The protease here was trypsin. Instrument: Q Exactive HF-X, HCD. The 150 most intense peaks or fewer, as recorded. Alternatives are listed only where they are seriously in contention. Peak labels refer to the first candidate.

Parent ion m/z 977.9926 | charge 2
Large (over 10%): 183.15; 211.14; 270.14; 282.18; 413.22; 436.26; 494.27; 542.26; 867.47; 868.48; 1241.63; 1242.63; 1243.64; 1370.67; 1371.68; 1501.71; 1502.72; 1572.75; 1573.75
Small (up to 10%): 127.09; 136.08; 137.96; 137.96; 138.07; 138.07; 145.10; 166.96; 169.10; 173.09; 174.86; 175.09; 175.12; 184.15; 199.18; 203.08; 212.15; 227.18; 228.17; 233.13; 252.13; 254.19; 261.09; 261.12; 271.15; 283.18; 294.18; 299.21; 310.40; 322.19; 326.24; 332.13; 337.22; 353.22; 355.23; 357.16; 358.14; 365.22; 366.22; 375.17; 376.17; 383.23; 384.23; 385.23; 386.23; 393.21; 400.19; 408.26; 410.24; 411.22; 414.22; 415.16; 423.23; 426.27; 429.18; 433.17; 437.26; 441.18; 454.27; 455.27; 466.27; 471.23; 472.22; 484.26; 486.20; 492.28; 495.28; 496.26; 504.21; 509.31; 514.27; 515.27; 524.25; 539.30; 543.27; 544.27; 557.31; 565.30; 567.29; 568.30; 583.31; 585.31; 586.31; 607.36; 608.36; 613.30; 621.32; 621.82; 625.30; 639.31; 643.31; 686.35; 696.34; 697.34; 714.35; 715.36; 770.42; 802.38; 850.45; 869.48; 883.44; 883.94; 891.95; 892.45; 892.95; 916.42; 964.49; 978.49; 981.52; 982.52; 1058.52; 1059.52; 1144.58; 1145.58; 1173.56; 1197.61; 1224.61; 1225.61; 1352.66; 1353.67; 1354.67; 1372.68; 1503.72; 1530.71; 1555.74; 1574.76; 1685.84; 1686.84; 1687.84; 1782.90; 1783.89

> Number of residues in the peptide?
A total of 17 residues.

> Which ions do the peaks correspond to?
y1 +R = 175.12, y2 +F = 322.19, y3 +T = 423.23, y4 +A = 494.27, y5 +I = 607.36, y6 +Y = 770.42, y7 +P = 867.47, y8 +N = 981.52, y9 +Y = 1144.58, y10 +P = 1241.63, y10++ = 621.32, y11 +E = 1370.67, y12 +M = 1501.71, y13 +A = 1572.75, y14 +I = 1685.84, y15 +P = 1782.90, y15++ = 891.95, b2 +TA = 173.09, b3 +P = 270.14, b4 +I = 383.23, b5 +A = 454.27, b6 +M = 585.31, b7 +E = 714.35, y7-NH3 = 850.45, y8-NH3 = 964.49, y10-NH3 = 1224.61, y11-H2O = 1352.66, y13-NH3 = 1555.74, b3-H2O = 252.13, b4-H2O = 365.22, b5-H2O = 436.26, b6-H2O = 567.29, b7-H2O = 696.34, a2 = 145.10, a4 = 355.23, a5 = 426.27, a6 = 557.31, a7 = 686.35, internal AP = 169.10, internal AM-CO = 175.09, internal PI-CO = 183.15, internal AM = 203.08, internal PI = 211.14, internal PY-CO = 233.13, internal ME = 261.09, internal PY = 261.12, internal API = 282.18, internal AME = 332.13, internal APIA = 353.22, internal MEP = 358.14, internal PYN = 375.17, internal PIAM = 413.22, internal AMEP = 429.18, internal PYNP = 472.22, internal EPYN = 504.21, internal PIAME = 542.26, internal PIAMEP = 639.31, imm(Y) = 136.08, internal PI-CO M+1 = 184.15, internal PI M+1 = 212.15, b3 M+1 = 271.15, internal API M+1 = 283.18, b4-H2O M+1 = 366.22, internal PYN M+1 = 376.17, b4 M+1 = 384.23, internal PIAM M+1 = 414.22, b5-H2O M+1 = 437.26, b5 M+1 = 455.27, y4 M+1 = 495.28, internal PIAME M+1 = 543.27, internal PIAME M+2 = 544.27, b6-H2O M+1 = 568.30, b6 M+1 = 586.31, y5 M+1 = 608.36, y10++ M+1 = 621.82, b7-H2O M+1 = 697.34, b7 M+1 = 715.36, y7 M+1 = 868.48, y7 M+2 = 869.48, y8 M+1 = 982.52, y9 M+1 = 1145.58, y10-NH3 M+1 = 1225.61, y10 M+1 = 1242.63, y10 M+2 = 1243.64, y11-H2O M+1 = 1353.67, y11-H2O M+2 = 1354.67, y11 M+1 = 1371.68, y11 M+2 = 1372.68, y12 M+1 = 1502.72, y12 M+2 = 1503.72, y13 M+1 = 1573.75, y13 M+2 = 1574.76, y14 M+1 = 1686.84, y14 M+2 = 1687.84

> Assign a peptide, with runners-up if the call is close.
TAPIAMEPYNPYIATFR
Assignment confidence: near certain